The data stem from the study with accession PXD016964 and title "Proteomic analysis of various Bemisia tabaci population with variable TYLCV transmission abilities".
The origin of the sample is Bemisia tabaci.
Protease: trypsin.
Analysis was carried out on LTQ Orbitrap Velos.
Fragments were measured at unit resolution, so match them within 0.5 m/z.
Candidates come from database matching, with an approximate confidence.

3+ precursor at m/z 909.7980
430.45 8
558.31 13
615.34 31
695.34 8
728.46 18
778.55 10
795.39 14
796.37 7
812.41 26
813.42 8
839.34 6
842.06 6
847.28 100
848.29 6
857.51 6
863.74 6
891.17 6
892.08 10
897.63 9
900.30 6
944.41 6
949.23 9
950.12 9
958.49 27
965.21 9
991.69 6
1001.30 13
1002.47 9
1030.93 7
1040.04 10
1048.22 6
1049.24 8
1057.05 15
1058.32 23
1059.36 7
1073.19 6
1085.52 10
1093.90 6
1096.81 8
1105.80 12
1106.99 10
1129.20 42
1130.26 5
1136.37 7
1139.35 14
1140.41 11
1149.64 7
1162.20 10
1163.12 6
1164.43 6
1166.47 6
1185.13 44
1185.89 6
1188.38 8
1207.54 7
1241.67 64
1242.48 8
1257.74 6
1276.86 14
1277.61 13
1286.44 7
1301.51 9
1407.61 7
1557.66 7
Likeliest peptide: VLEENNLPGGIASLC(mmts)LGGSEIGQAIAR
Confidence: 99%
Mods: methylthio (MMTS) blocking on C15
Chemical formula: C115H195N33O39S2
Error: -0.4 ppm
Matched intensity: 42%
Bond coverage: 12 of 26
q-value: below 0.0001
Organism: Bemisia tabaci
Observed mass: 2726.372 Da
Order not shown by the fragments: V1-E4, N5-L7, P8-A12, S13-L14, C15-G18, A26-R27
Assignments: b25++ at 1241.67, b24++ at 1185.13, y23++ at 1129.20, y6 at 615.34, y20++ at 958.49, b7 at 812.41, y7 at 728.46, b21++ at 1057.05, b7-NH3 at 795.39, y5 at 558.31, b22++ at 1085.52, b14-H2O++ at 695.34, b7 13C at 813.42, b14 at 1407.61, b23++ at 1149.64, b12 at 1207.54, y9 at 944.41, y8 at 857.51